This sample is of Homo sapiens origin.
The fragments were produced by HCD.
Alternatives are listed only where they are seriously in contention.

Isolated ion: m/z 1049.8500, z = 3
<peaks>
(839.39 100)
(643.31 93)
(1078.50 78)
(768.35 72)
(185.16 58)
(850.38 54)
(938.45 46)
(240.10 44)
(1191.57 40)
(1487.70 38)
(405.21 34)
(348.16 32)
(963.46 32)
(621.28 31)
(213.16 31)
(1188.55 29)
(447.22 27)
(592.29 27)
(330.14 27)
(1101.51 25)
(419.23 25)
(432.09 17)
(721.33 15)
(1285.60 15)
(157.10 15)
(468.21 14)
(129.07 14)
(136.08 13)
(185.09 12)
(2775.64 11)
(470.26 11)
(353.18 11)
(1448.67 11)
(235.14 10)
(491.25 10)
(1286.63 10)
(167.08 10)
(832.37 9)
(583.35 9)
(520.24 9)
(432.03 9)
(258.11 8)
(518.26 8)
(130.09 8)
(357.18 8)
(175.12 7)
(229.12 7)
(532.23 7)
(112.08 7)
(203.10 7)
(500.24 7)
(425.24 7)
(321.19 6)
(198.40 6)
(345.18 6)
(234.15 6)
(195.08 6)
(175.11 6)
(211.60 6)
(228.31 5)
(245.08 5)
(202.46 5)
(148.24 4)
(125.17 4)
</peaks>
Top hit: QHGKVEIIANDQGNRTTPSYVAFTDTER
Estimated confidence: 90%
Modifications: none
Elemental formula: C134H211N41O47
Monoisotopic mass: 3146.5381 Da
Mass error: -3.2 ppm
Share of listed intensity explained: 54%
Residues whose order the peaks leave open: Q1-R15, T26-E27
Assigned peaks:
imm Y	136.08
int. PS-CO	157.10
int. PS-H2O	167.08
int. TT-CO	175.11
y1	175.12
int. PS	185.09
int. TT	203.10
int. VE	229.12
int. PSY-H2O	330.14
int. PSY	348.16
y3	405.21
int. VAFT	419.23
int. PSYV	447.22
int. PSYVA	518.26
y4	520.24
y5	621.28
y11 2+	643.31
y6	768.35
y7	839.39
y8	938.45
y17-NH3 2+	963.46
y9	1101.51
y10	1188.55
y11	1285.60
y13	1487.70